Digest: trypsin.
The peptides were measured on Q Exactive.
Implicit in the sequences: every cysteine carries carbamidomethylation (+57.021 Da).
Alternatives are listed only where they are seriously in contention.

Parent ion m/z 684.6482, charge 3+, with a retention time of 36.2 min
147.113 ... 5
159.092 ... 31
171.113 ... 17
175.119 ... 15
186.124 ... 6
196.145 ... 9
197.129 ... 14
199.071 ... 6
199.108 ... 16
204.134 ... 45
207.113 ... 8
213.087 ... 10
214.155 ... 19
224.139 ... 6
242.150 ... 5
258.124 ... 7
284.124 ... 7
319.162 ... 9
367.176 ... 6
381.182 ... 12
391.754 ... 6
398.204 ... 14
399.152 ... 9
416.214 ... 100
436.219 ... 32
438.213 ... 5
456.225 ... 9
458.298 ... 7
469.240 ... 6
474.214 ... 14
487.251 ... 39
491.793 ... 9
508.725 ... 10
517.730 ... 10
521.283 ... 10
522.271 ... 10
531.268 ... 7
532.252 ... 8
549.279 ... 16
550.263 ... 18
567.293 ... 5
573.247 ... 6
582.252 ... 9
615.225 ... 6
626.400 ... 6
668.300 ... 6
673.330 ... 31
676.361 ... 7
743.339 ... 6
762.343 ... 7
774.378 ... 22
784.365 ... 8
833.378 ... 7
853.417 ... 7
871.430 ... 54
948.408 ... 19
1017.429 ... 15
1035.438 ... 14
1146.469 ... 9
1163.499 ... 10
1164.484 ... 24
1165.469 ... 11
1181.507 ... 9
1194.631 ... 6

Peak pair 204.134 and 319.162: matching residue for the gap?
Between the peaks lies a gap of 115.028, matching aspartate (D), for which the residue mass is 115.027.

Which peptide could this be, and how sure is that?
QLTSHPDADSEPTWAPDGK
Match confidence: very high
Runners-up: none found

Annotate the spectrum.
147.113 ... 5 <y1>
159.092 ... 31 <immonium W>
171.113 ... 17 <int(PT-CO)>
175.119 ... 15 <?>
186.124 ... 6 <y2-H2O>
196.145 ... 9 <?>
197.129 ... 14 <?>
199.071 ... 6 <?>
199.108 ... 16 <int(PT)>
204.134 ... 45 <y2>
207.113 ... 8 <?>
213.087 ... 10 <int(PD)>
214.155 ... 19 <a2>
224.139 ... 6 <b2-H2O>
242.150 ... 5 <b2>
258.124 ... 7 <int(WA)>
284.124 ... 7 <int(PDA)>
319.162 ... 9 <y3>
367.176 ... 6 <?>
381.182 ... 12 <b7-H2O++>
391.754 ... 6 <?>
398.204 ... 14 <y4-H2O>
399.152 ... 9 <int(PDAD)>
416.214 ... 100 <y4>
436.219 ... 32 <y8++>
438.213 ... 5 <?>
456.225 ... 9 <int(PTWA)>
458.298 ... 7 <?>
469.240 ... 6 <y5-H2O>
474.214 ... 14 <b9-H2O++>
487.251 ... 39 <y5>
491.793 ... 9 <?>
508.725 ... 10 <?>
517.730 ... 10 <b10-H2O++>
521.283 ... 10 <?>
522.271 ... 10 <?>
531.268 ... 7 <?>
532.252 ... 8 <?>
549.279 ... 16 <b5-H2O>
550.263 ... 18 <b5-NH3>
567.293 ... 5 <b5>
573.247 ... 6 <?>
582.252 ... 9 <b11-H2O++>
615.225 ... 6 <int(PDADSE)>
626.400 ... 6 <?>
668.300 ... 6 <int(PTWAPD)>
673.330 ... 31 <y6>
676.361 ... 7 <?>
743.339 ... 6 <?>
762.343 ... 7 <b7-NH3>
774.378 ... 22 <y7>
784.365 ... 8 <?>
833.378 ... 7 <b8-NH3>
853.417 ... 7 <y8-H2O>
871.430 ... 54 <y8>
948.408 ... 19 <b9-NH3>
1017.429 ... 15 <?>
1035.438 ... 14 <b10-NH3>
1146.469 ... 9 <?>
1163.499 ... 10 <b11-H2O>
1164.484 ... 24 <b11-NH3>
1165.469 ... 11 <?>
1181.507 ... 9 <b11>
1194.631 ... 6 <?>

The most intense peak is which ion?
The identity of the m/z 416.214 peak is y4: the last 4 residues (PDGK), charge 1+.

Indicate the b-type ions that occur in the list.
b2, b5 and b11.